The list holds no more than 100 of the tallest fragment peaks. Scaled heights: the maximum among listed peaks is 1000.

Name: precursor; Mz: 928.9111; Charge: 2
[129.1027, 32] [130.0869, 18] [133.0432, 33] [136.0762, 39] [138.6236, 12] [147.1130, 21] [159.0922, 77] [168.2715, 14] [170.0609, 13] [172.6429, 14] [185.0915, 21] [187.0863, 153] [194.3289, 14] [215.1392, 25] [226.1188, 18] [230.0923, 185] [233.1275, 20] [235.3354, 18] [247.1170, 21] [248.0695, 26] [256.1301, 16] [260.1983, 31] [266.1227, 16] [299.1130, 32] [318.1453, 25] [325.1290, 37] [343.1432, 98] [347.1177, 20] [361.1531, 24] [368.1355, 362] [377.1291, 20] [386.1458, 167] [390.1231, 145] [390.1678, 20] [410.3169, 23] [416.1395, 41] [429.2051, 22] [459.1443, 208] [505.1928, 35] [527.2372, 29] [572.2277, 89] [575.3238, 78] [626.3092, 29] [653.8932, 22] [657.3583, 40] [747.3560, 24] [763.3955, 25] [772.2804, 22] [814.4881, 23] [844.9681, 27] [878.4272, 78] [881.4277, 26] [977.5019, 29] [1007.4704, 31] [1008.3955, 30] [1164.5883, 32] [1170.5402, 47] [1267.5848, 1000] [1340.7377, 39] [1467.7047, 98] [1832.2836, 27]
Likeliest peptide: [Carbamyl]-WC[Carbamidomethyl]SLPYEDSTWELK
How sure: 99%
Calculated mass: 1855.8087 Da
Precursor mass error: -0.6 ppm
Bond coverage: 10 of 13
Peak assignments:
| m/z | ion |
|---|---|
| 129.1027 | y1-H2O |
| 130.0869 | y1-NH3 |
| 133.0432 | imm(C(cam)) |
| 136.0762 | imm(Y) |
| 147.1130 | y1 |
| 159.0922 | imm(W) |
| 230.0923 | b1 |
| 248.0695 | int C[Carbamidomethyl]S |
| 260.1983 | y2 |
| 343.1432 | int C[Carbamidomethyl]SL-H2O |
| 361.1531 | int C[Carbamidomethyl]SL |
| 390.1231 | b2 |
| 390.1678 | int PYE |
| 459.1443 | b3-H2O |
| 505.1928 | int PYED |
| 572.2277 | b4-H2O |
| 575.3238 | y4 |
| 763.3955 | y6 |
| 878.4272 | y7 |
| 1007.4704 | y8 |
| 1170.5402 | y9 |
| 1267.5848 | y10 |
| 1467.7047 | y12 |

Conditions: The sample comes from Homo sapiens. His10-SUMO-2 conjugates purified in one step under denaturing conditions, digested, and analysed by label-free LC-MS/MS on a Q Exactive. Sample details: strain: U2OS; treatment: untreated; time: 0 h; extract: His10-SUMO-2 conjugate purification (denaturing). Enzyme used for proteolysis: trypsin. Spectra were acquired by HCD fragmentation.